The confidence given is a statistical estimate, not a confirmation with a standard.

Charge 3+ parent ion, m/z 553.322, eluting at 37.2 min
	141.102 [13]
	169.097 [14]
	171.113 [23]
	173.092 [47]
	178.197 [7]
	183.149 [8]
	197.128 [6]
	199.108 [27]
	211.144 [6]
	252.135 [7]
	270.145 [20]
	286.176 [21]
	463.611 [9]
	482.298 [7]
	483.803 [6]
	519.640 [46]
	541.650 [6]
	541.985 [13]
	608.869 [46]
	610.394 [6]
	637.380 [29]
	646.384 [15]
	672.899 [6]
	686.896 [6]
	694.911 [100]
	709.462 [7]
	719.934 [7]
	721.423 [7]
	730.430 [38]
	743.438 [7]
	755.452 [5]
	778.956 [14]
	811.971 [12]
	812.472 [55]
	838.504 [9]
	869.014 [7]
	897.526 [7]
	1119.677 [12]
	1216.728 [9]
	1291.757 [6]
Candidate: TPAPPVEKEVKPVIGP
How sure: 0.99
PTMs: none; Formula: C77H128N18O22; Explained intensity: 70%; Bonds covered: 11 of 15; Protein's organism: Physcomitrium patens; Observed mass: 1656.944 Da
Ions assigned: 173.09: y2, 286.18: y3, 482.30: y5, 610.39: y6, 709.46: y7, 838.50: y8, 483.80: y9(2+), 1291.76: y12, 646.38: y12(2+), 694.91: y13(2+), 463.61: y13(3+), 730.43: y14(2+), 778.96: y15(2+), 519.64: y15(3+), 199.11: b2, 270.15: b3, 686.90: b13(2+), 743.44: b14(2+), 637.38: y12-H2O(2+), 721.42: y14-H2O(2+), 252.14: b3-H2O, 171.11: a2, 141.10: internal PA-CO, 169.10: internal PA, 197.13: internal PV

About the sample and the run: Sample source (organism): Physcomitrium patens. Sample conditions: material: gametophore; extract: endogenous peptides. Protease treatment was omitted before the peptides were measured. Note that the data were acquired on Q Exactive HF with HCD fragmentation.